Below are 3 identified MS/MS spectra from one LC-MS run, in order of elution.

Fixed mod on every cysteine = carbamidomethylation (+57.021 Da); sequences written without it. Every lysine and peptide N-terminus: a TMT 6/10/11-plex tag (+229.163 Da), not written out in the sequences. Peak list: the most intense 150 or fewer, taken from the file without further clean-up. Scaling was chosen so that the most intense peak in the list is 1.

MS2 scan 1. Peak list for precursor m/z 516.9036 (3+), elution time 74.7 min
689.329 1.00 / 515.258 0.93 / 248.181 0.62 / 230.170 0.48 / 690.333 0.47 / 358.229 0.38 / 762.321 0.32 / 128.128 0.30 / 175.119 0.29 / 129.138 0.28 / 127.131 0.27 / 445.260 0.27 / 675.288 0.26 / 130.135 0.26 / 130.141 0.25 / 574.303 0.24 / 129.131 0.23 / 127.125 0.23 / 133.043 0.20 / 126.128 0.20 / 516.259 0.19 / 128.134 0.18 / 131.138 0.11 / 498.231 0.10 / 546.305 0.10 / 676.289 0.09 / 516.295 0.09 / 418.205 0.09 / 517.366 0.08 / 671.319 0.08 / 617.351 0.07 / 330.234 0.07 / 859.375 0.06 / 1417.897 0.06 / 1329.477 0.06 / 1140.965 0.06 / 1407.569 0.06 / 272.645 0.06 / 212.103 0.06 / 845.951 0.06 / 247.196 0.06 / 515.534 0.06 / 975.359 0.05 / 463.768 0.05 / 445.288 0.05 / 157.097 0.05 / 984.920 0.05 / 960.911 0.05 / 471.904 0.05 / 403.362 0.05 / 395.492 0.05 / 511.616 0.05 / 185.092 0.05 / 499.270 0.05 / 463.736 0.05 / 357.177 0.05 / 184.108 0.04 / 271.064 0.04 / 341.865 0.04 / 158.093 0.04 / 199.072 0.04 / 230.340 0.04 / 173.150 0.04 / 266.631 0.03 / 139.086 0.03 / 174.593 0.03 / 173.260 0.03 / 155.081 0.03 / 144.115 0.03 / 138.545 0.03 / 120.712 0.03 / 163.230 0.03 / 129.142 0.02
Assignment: QSEDPSCPNER isolated at M+1, very strong, 99%
Marked peaks:
* 126.128 = tag reporter
* 127.125 = tag reporter
* 127.131 = tag reporter
* 128.128 = tag reporter
* 128.134 = tag reporter
* 129.131 = tag reporter
* 129.138 = tag reporter
* 129.142 = tag reporter
* 130.135 = tag reporter
* 130.141 = tag reporter
* 131.138 = tag reporter
* 133.043 = C(cam) immonium
* 157.097 = int PS-CO
* 158.093 = y1-NH3
* 175.119 = y1
* 184.108 = int PN-CO
* 185.092 = int PS
* 212.103 = int PN
* 230.170 = intact tag
* 330.234 = a1
* 358.229 = b1
* 418.205 = y3
* 445.260 = b2
* 498.231 = y4-NH3
* 515.258 = y4
* 516.259 = y4+i
* 546.305 = a3
* 574.303 = b3
* 671.319 = b4-H2O
* 675.288 = y5
* 676.289 = y5+i
* 689.329 = b4
* 690.333 = b4+i
* 762.321 = y6
* 859.375 = y7

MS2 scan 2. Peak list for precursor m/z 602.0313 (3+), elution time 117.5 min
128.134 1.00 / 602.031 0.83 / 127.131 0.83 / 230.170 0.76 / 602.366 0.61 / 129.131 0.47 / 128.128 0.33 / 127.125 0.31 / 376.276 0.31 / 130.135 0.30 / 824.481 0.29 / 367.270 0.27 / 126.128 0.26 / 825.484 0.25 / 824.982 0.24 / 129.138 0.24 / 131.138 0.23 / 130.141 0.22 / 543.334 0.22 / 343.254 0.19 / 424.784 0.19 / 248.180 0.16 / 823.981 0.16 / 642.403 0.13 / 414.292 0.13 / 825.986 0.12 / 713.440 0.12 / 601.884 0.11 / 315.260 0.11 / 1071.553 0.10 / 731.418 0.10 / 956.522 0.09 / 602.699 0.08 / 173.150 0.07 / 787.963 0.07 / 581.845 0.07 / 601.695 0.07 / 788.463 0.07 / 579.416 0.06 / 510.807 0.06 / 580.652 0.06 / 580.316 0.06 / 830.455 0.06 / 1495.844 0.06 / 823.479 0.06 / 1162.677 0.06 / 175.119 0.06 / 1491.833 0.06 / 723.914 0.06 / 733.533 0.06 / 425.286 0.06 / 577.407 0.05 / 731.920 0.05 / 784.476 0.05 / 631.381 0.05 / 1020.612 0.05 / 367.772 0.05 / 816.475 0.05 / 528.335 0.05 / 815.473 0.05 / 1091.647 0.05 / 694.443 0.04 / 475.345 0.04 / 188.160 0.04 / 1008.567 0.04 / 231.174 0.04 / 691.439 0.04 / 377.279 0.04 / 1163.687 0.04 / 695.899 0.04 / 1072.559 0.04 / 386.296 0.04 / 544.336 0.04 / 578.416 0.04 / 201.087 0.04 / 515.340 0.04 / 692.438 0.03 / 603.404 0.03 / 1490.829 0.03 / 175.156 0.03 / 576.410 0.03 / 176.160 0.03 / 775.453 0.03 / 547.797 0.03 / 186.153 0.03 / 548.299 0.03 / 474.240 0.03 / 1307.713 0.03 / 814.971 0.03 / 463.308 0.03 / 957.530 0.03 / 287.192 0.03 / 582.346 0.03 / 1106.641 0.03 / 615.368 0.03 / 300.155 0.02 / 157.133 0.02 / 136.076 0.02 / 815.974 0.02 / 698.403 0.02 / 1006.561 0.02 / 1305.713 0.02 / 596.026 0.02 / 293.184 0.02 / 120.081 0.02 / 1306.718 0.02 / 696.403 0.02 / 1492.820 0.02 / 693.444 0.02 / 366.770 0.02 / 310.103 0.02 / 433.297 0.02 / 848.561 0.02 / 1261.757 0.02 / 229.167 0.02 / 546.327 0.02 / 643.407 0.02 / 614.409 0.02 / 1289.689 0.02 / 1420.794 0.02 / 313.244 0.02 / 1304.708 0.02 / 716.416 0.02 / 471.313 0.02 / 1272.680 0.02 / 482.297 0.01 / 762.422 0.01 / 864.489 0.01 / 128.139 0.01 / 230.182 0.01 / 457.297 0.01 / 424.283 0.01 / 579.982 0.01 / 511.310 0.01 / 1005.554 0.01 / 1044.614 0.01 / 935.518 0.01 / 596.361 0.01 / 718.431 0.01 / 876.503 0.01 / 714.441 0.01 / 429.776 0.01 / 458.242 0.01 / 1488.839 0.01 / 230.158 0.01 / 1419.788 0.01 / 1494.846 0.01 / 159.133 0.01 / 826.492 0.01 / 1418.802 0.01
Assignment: LAEVAAGDDKK, very strong, 99%
Marked peaks:
* 126.128 = tag reporter
* 127.125 = tag reporter
* 127.131 = tag reporter
* 128.128 = tag reporter
* 128.134 = tag reporter
* 128.139 = tag reporter
* 129.131 = tag reporter
* 129.138 = tag reporter
* 130.135 = tag reporter
* 130.141 = tag reporter
* 131.138 = tag reporter
* 201.087 = int AE
* 230.170 = intact tag
* 231.174 = intact tag+i
* 300.155 = int AEV
* 315.260 = a1
* 343.254 = b1
* 367.270 = y2^2
* 367.772 = y2^2+i
* 376.276 = y1
* 377.279 = y1+i
* 386.296 = a2
* 414.292 = b2
* 424.784 = y3^2
* 425.286 = y3^2+i
* 482.297 = y4^2
* 510.807 = y5^2
* 511.310 = y5^2+i
* 515.340 = a3
* 543.334 = b3
* 544.336 = b3+i
* 546.327 = y6^2
* 581.845 = y7^2
* 582.346 = y7^2+i
* 596.026 = parent-H2O^3
* 596.361 = parent-H2O^3+i
* 602.031 = parent^3
* 602.366 = parent^3+i
* 602.699 = parent^3+2i
* 614.409 = a4
* 631.381 = y8^2
* 642.403 = b4
* 643.407 = b4+i
* 695.899 = y9^2
* 696.403 = y9^2+i
* 713.440 = b5
* 714.441 = b5+i
* 731.418 = y10^2
* 731.920 = y10^2+i
* 733.533 = y2
* 784.476 = b6
* 848.561 = y3
* 956.522 = b8
* 957.530 = b8+i
* 1020.612 = y5
* 1071.553 = b9
* 1072.559 = b9+i
* 1091.647 = y6
* 1162.677 = y7
* 1163.687 = y7+i
* 1261.757 = y8

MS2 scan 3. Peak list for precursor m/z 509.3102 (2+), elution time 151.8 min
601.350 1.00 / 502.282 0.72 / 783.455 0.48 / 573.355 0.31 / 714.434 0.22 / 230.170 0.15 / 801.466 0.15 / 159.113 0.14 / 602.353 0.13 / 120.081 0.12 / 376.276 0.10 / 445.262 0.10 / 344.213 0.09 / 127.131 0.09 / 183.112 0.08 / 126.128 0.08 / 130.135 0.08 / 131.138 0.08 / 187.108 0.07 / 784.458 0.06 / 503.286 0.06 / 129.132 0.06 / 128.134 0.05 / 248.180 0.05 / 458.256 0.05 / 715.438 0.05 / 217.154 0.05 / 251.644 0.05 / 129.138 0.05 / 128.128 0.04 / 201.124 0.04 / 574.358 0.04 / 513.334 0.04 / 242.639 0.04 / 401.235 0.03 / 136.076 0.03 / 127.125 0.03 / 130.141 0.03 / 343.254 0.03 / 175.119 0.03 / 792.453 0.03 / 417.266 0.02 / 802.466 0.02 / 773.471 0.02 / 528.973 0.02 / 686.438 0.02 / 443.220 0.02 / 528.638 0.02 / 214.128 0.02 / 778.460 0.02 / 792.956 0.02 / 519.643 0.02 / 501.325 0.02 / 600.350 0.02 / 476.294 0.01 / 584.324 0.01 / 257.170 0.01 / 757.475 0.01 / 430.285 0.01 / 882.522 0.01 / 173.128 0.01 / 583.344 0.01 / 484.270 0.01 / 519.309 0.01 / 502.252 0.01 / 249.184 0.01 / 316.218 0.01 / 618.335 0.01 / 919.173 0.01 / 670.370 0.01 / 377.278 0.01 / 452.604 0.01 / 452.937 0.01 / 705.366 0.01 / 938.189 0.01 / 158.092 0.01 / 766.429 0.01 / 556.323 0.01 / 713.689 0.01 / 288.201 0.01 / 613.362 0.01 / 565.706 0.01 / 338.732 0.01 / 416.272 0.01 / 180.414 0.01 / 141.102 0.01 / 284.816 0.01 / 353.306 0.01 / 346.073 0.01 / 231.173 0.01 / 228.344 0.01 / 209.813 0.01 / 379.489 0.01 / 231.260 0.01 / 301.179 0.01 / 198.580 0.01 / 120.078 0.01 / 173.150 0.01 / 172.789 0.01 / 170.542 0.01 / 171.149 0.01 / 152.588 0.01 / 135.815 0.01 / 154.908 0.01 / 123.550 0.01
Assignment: NTGVISVV, very strong, 99%
Marked peaks:
* 126.128 = tag reporter
* 127.125 = tag reporter
* 127.131 = tag reporter
* 128.128 = tag reporter
* 128.134 = tag reporter
* 129.132 = tag reporter
* 129.138 = tag reporter
* 130.135 = tag reporter
* 130.141 = tag reporter
* 131.138 = tag reporter
* 159.113 = int SV-CO
* 173.128 = int IS-CO
* 183.112 = int IS-H2O
* 187.108 = int SV
* 201.124 = int IS
* 217.154 = y2
* 230.170 = intact tag
* 231.173 = intact tag+i
* 316.218 = a1
* 344.213 = b1
* 417.266 = y4
* 445.262 = b2
* 484.270 = b3-H2O
* 502.282 = b3
* 503.286 = b3+i
* 573.355 = y6
* 574.358 = y6+i
* 583.344 = b4-H2O
* 584.324 = b4-NH3
* 601.350 = b4
* 602.353 = b4+i
* 686.438 = a5
* 714.434 = b5
* 715.438 = b5+i
* 773.471 = a6
* 783.455 = b6-H2O
* 784.458 = b6-H2O+i
* 801.466 = b6
* 802.466 = b6+i
* 882.522 = b7-H2O

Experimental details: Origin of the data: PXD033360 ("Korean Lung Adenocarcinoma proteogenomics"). The sample material stems from Homo sapiens. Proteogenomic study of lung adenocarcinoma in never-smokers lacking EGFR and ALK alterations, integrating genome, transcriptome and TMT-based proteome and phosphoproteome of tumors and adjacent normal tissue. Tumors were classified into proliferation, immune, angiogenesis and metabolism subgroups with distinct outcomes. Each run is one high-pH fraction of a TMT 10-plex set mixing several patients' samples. Sample details: material: lung tissue; clinical group: never-smoker lung adenocarcinoma without EGFR or ALK alteration; extract: tryptic peptides, high-pH reversed-phase fraction, global proteome; fraction: 18. Enzyme: trypsin. The instrument was Q Exactive, and the fragmentation method was HCD.